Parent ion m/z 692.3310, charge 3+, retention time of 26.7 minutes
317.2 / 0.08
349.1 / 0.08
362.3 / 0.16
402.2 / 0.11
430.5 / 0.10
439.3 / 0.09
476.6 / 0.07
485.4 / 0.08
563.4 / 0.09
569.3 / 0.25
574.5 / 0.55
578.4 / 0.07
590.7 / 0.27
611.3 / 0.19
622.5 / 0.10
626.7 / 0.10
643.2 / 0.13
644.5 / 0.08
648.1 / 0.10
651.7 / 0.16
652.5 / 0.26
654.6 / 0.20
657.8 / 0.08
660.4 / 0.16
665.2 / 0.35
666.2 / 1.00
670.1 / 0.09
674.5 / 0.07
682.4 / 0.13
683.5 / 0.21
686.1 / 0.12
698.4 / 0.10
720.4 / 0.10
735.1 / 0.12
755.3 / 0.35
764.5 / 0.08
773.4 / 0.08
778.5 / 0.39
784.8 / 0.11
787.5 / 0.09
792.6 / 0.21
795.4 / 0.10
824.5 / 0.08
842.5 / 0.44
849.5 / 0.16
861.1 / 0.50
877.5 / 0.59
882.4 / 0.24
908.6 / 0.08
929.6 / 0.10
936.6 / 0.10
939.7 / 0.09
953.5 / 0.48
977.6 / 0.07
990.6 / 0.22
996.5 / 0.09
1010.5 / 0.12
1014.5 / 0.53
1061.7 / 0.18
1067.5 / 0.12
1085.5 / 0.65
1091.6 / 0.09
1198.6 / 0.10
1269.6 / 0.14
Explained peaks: y5 (569.3), y6 +E (698.4), y7 +G (755.3), y8 +S (842.5), y9 +D(+57.02) (1014.5), y10 +A (1085.5), y11 +L (1198.6), y14++ +GNV (735.1), b7 (778.5), b8 +V (877.5), b8++ (439.3), b9 +L (990.6), b10 +A (1061.7), y10-H2O (1067.5), b15-H2O++ (773.4), a8 (849.5)
Sequence: LIHENGNVLAD(+57.02)SGEGYSSR
Probability correct: 0.90
Mods: carbamidomethylation on D11
Calculated mass: 2073.9716 Da
Mass error: -0.2 ppm
Bonds covered: 9 of 18
Neutral mass: 2073.971 Da
Order not shown by the fragments: L1-N5, G6-N7, G15-R19

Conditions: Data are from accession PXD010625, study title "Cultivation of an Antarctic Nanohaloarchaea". Sample conditions: run type: fraction series; organism: Candidatus Nanohaloarchaeum antarcticus with Halorubrum lacusprofundi (enrichment co-culture); material: cells (whole cell protein extract); extract: SDS-PAGE gel slice, in-gel trypsin digest; fraction: gel slice 95-175 kDa. The proteins underwent trypsin digestion. Data were collected on Orbitrap Fusion Lumos. The fragment scans are low resolution (about ±0.5 m/z).